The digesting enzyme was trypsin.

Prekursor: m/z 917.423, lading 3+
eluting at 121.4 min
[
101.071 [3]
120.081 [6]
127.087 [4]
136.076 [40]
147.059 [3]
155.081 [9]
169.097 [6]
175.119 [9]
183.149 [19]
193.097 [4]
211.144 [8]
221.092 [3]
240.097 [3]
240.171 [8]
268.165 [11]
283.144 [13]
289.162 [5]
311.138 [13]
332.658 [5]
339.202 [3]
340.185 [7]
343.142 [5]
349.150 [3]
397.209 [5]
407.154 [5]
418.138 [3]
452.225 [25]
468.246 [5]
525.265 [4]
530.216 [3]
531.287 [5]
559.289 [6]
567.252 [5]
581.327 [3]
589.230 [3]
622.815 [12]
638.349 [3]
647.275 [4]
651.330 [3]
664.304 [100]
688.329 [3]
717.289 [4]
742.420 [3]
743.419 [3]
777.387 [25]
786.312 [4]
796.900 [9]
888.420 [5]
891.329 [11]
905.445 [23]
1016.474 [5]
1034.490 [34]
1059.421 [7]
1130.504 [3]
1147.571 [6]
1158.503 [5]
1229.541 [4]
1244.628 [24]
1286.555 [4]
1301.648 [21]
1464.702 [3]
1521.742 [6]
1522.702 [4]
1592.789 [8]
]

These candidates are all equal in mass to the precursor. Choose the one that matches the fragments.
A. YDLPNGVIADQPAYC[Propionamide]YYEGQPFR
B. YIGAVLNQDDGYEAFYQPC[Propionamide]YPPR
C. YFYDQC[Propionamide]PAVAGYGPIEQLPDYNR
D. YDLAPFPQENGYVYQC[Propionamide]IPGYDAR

YFYDQC[Propionamide]PAVAGYGPIEQLPDYNR, candidate C. How many b and y ions does each candidate match? 1 for A, 1 for B, 26 for C and 1 for D.

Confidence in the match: probable, 90%
Assigned peaks: immonium Q = 101.07, immonium F = 120.08, internal-GP-CO = 127.09, immonium Y = 136.08, internal-GP = 155.08, internal-PA = 169.10, y1+ = 175.12, internal-PI-CO = 183.15, internal-GY-CO = 193.10, internal-PI = 211.14, internal-GY = 221.09, internal-PAV = 268.17, a2+ = 283.14, y2+ = 289.16, b2+ = 311.14, y5++ = 332.66, internal-QLP = 339.20, internal-PIE = 340.19, internal-C[Propionamide]PA = 343.14, internal-AGYG = 349.15, internal-GPIE = 397.21, internal-YDQ = 407.15, internal-DQC[Propionamide] = 418.14, y3+ = 452.23, internal-PIEQ = 468.25, internal-PAVAGY = 559.29, y4+ = 567.25, internal-PIEQL = 581.33, b4+ = 589.23, y10++ = 622.82, y5-NH3+ = 647.28, y11++ = 651.33, y5+ = 664.30, b5+ = 717.29, y6+ = 777.39, y14++ = 796.90, y7-NH3+ = 888.42, b6+ = 891.33, y7+ = 905.45, y8-H2O+ = 1016.47, y8+ = 1034.49, b8+ = 1059.42, y20-NH3++ = 1130.50, y9+ = 1147.57, b9+ = 1158.50, b10+ = 1229.54, y10+ = 1244.63, b11+ = 1286.56, y11+ = 1301.65, y12+ = 1464.70, y13+ = 1521.74, y14+ = 1592.79